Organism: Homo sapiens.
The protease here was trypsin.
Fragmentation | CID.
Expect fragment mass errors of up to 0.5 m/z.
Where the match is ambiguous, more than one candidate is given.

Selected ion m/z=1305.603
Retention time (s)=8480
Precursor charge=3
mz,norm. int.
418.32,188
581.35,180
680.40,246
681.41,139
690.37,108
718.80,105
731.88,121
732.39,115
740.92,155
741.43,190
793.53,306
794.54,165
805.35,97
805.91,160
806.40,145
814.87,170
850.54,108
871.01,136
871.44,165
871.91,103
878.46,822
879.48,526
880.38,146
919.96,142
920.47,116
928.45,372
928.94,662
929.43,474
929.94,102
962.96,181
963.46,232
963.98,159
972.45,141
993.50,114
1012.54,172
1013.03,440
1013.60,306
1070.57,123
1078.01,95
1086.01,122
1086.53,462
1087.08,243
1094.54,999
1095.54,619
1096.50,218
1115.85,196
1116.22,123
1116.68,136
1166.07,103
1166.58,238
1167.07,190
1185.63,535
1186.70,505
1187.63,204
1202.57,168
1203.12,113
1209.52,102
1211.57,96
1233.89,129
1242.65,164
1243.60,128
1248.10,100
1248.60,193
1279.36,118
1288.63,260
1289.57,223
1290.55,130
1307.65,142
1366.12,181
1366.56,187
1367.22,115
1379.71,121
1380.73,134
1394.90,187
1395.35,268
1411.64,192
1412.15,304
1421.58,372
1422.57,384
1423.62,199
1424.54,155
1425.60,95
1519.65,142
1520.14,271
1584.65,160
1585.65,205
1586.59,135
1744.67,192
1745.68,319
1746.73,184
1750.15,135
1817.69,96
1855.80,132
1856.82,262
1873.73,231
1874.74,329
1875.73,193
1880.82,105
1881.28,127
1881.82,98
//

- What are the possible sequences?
  (+304.21)-IYVLGGYDGHTFLDSVEC(+57.02)YDPDTDTWSEVTR
Confidence: 99%

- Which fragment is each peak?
  b1	418.32
b2	581.35
b3	680.40
b3 iso1	681.41
b10++	690.37
b11++	740.92
b4	793.53
b4 iso1	794.54
b5	850.54
b13++	871.01
y7	878.46
y7 iso1	879.48
b14++	928.45
b15-H2O++	962.96
y8	993.50
b16-H2O++	1012.54
b7	1070.57
b17++	1086.53
y9	1094.54
y9 iso1	1095.54
b18++	1166.07
b8	1185.63
b8 iso1	1186.70
y10	1209.52
b9	1242.65
b9 iso1	1243.60
y11-H2O	1288.63
b10	1379.71
b22++	1411.64
y12	1421.58
b24++	1519.65
y13	1584.65
y14	1744.67
y15	1873.73
y15 iso1	1874.74